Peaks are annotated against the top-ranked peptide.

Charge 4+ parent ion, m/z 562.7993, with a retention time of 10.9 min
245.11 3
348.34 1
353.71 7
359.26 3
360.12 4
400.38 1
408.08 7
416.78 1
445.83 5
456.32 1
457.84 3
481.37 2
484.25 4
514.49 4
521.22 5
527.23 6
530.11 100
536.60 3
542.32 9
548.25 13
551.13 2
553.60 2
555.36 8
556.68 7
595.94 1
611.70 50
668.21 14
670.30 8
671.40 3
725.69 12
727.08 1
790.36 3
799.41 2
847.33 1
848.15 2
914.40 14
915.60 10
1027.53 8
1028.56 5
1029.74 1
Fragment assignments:
530.11 → y6++
611.70 → y7++
668.21 → y8++
445.83 → y8+++
725.69 → y9++
484.25 → y9+++
555.36 → b3+
670.30 → b4+
799.41 → b5+
914.40 → b6+
1027.53 → b7+
671.40 → b4+ iso1
1028.56 → b7+ iso1
Assignment: [+229.1629]-EPVDEDLYPEHYRK[+229.1629]
Confidence: secure, 99%
Other candidates: -
Modified residues: a TMT 6/10/11-plex tag on the N-terminus and a TMT 6/10/11-plex tag on K14 | Calculated mass: 2247.1577 Da | Precursor mass error: +4.6 ppm | Explained intensity: 69% | Cleavages seen: 6 of 13 | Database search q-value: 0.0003 | Organism: Homo sapiens

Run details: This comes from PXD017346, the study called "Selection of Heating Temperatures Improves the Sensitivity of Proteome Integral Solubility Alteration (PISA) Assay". The material is from Homo sapiens. Conditions of this sample: material: cell line lysate. The proteins underwent trypsin digestion. Run on Orbitrap Fusion, fragmented with CID. Fragments were measured at unit resolution, so match them within 0.5 m/z.